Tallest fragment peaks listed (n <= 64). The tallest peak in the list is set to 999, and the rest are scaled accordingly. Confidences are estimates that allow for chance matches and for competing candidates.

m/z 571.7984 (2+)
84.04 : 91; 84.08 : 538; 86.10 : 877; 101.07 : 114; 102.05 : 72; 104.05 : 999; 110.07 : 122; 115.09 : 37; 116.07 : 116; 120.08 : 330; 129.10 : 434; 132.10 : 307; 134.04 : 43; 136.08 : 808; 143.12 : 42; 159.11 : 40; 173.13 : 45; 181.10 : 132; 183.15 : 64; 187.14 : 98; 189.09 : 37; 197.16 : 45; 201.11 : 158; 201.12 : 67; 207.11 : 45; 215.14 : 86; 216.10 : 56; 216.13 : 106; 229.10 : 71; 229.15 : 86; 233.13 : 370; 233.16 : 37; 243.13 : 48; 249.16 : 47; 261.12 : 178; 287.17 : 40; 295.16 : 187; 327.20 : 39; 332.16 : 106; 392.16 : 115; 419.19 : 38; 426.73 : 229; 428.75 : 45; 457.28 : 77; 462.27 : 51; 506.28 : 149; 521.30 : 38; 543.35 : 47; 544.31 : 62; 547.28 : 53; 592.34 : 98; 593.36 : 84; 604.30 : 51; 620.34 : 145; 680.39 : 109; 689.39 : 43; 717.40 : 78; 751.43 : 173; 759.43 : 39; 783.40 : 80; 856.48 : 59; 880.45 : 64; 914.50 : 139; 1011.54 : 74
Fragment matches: immonium K-NH3 at 84.08 | immonium L/I at 86.10 | immonium M at 104.05 | y1 at 132.10 | immonium Y at 136.08 | a2 at 201.11 | int. SK at 216.13 | b2 at 229.10 | int. PY-CO at 233.13 | int. PY at 261.12 | int. ASK at 287.17 | y2 at 295.16 | int. PYA at 332.16 | b3 at 392.16 | int. PYAS at 419.19 | int. KGLY at 462.27 | y9 2+ at 506.28 | int. PYASK at 547.28 | y5 at 593.36 | int. PYASKG at 604.30 | y6 at 680.39 | y7 at 751.43 | y8 at 914.50 | y9 at 1011.54
Possible identities:
1. MPYASKGLYL (prob. 0.99)
Modifications: none
Calculated monoisotopic mass: 1141.5842 Da
Precursor mass error: -1.7 ppm
Intensity explained: 62%
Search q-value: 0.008

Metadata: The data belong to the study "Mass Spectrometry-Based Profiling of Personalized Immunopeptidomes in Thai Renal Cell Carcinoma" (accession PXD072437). In terms of species, the sample is from Homo sapiens. Experimental condition: material: kidney tumour tissue; clinical group: renal cell carcinoma; extract: HLA class I immunopeptides (W6/32 immunoprecipitation); fraction: 5. The peptides were measured without protease digestion. For these measurements the instrument was Q Exactive HF.